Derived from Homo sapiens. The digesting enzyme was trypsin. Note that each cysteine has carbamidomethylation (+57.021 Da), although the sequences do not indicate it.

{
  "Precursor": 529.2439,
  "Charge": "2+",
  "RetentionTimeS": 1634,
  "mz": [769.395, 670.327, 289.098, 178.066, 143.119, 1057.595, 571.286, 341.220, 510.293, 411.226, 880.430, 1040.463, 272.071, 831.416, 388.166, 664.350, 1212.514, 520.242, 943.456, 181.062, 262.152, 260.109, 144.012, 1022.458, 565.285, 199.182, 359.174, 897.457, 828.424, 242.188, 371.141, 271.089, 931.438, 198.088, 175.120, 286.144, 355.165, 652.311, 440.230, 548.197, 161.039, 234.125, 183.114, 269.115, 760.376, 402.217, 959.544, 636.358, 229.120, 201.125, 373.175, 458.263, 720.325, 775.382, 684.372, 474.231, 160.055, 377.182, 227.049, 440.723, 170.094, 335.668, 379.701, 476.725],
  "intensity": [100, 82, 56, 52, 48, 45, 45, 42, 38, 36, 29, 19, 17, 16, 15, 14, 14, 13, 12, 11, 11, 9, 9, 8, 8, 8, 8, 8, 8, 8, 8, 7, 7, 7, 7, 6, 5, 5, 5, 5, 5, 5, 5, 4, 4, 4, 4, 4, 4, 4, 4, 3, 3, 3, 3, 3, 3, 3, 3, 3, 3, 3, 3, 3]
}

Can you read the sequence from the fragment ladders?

With a charge of 2+, the precursor at m/z 529.2439 amounts to 1056.473 Da as a neutral molecule.

y ladder, read from the C-terminal end, beginning with water plus a proton (19.018):
y2 269.115: +250.097 = tentatively S + Y, order unknown
y3 411.226: +142.111 = K(+14.02)
y4 510.293: +99.067 = V
y5 670.327: +160.034 = C(+57.02)
y6 769.395: +99.068 = V
y7 897.457: +128.062 = Q
From the end of the y ladder to the whole peptide (MH+): 160.02 = C(+57.02)

b ladder, read from the N-terminal end, beginning with a proton (1.007):
b2 289.098: +288.091 = tentatively C(+57.02) + Q, order unknown
b3 388.166: +99.068 = V
b4 548.197: +160.031 = C(+57.02)

These singly charged ions give only part of the sequence: CQVCVK(me)[250.097].

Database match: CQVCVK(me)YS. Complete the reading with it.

YS weighs 250.095, for the gap of 250.097.
The whole peptide comes to 1056.473 Da, against 1056.473 measured.

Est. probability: 90%
Fragment matches: 769.395 (y6), 670.327 (y5), 289.098 (b2), 510.293 (y4), 411.226 (y3), 880.430 (y7-NH3), 272.071 (b2-NH3), 388.166 (b3), 520.242 (precursor-H2O(2+)), 260.109 (internal VC), 565.285 (internal CVK(me)Y), 359.174 (internal VCV), 897.457 (y7), 242.188 (internal VK(me)), 371.141 (b3-NH3), 271.089 (b2-H2O), 652.311 (y5-H2O), 440.230 (y7-H2O(2+)), 548.197 (b4), 269.115 (y2), 402.217 (internal CVK(me)), 440.723 (y7-NH3(2+)), 335.668 (y5(2+)), 476.725 (b7(2+))